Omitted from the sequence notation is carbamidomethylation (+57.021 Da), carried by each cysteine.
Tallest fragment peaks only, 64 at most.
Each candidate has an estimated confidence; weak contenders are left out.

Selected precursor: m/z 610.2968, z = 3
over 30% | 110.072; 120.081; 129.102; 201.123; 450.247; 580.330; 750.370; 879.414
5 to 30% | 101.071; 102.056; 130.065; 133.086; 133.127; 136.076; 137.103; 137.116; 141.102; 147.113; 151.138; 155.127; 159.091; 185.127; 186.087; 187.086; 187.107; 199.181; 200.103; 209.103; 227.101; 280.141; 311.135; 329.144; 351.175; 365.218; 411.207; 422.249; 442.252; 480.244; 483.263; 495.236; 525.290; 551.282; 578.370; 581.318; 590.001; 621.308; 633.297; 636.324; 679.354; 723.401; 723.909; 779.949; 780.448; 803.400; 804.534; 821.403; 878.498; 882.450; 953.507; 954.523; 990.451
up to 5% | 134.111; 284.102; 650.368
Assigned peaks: 147.113: y1 +K, 365.218: y3 +FA, 480.244: y4 +D, 551.282: y5 +A, 879.414: y8 +EAQ, 209.103: b2 +AH, 280.141: b3 +A, 351.175: b4 +A, 450.247: b5 +V, 636.324: b6 +W, 750.370: b7 +N, 821.403: b8 +A, 411.207: b8++, 129.102: y1-H2O, 201.123: y2-NH3, 990.451: y9-NH3, 495.236: y9-H2O++, 803.400: b8-H2O, 422.249: a5, 186.087: int(NA), 200.103: int(AQ), 311.135: int(AQE-H2O), 329.144: int(AQE), 101.071: Imm-Q, 102.056: Imm-E, 110.072: Imm-H, 120.081: Imm-F, 159.091: Imm-W
Likeliest peptide: AHAAVWNAQEAQADFAK with an M+1 precursor (prob. 0.90)
Modifications: none | Chemical formula: C81H118N24O25 | Calculated mass: 1826.8700 Da | Measured neutral mass: 1827.869 Da (M+1 peak) | Order taken from the database: A1-H2, E10-Q12, F15-A16

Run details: The origin of the sample is Homo sapiens. The study asks how miR-625-3p causes oxaliplatin resistance in colorectal cancer cells. HCT116 cells with doxycycline-inducible miR-625-3p or control shRNA were treated or not with 16 µM oxaliplatin. They were compared by triple-SILAC proteome and phosphoproteome profiling in two parallel experiments of three labelled conditions, each done in triplicate. The sample: strain: HCT116; material: cells; medium: SILAC RPMI 1640 with dialysed fetal bovine serum; method: triple SILAC, Q Exactive DDA Top12 proteome. The proteins underwent trypsin digestion. Fragmentation used: HCD.